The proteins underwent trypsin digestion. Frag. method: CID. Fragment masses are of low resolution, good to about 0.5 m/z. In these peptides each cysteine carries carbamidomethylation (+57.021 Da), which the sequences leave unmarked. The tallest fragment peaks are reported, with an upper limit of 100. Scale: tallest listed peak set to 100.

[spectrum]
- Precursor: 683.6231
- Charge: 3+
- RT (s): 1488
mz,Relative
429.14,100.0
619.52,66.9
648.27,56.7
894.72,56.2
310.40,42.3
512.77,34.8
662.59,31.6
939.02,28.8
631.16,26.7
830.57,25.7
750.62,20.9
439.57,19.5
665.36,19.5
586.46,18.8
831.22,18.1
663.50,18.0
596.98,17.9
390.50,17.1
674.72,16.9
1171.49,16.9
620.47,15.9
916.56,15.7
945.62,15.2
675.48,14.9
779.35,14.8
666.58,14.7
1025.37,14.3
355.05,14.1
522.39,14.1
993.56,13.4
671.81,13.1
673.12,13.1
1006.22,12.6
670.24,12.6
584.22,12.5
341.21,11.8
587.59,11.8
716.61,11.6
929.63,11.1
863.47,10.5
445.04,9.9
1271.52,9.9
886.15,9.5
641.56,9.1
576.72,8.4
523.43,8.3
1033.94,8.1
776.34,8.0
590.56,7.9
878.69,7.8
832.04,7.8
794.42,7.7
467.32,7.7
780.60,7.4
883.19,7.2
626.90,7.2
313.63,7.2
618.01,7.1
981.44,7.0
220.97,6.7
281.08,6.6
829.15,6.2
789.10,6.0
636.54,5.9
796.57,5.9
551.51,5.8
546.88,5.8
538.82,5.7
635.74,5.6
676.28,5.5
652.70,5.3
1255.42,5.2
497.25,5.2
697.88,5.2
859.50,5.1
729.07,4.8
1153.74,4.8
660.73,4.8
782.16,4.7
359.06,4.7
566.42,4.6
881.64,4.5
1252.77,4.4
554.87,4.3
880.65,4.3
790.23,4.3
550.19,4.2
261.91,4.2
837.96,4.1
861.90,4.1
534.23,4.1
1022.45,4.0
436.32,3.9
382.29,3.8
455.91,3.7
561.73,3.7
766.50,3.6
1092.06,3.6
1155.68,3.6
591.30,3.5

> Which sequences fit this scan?
CTECNQCAFVCPPHIR
Conf.: very strong, 99%
Next best: none found

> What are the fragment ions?
  619.52 y5
  648.27 b5-NH3
  894.72 y14 2+
  310.40 y5 2+
  512.77 b8 2+
  665.36 b5
  586.46 b9 2+
  596.98 y14 3+
  390.50 y6 2+
  1171.49 b9
  620.47 y5 isotope
  779.35 y6
  522.39 y4
  776.34 b6-NH3
  878.69 y7
  881.64 b14 2+

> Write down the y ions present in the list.
y4, y5, y6, y7 and y14.

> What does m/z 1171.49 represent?
m/z 1171.49 is assigned as b9, that is, the first 9 residues (CTECNQCAF), charge 1+.

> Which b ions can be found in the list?
b5, b8, b9 and b14.

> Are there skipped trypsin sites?
Count: 0.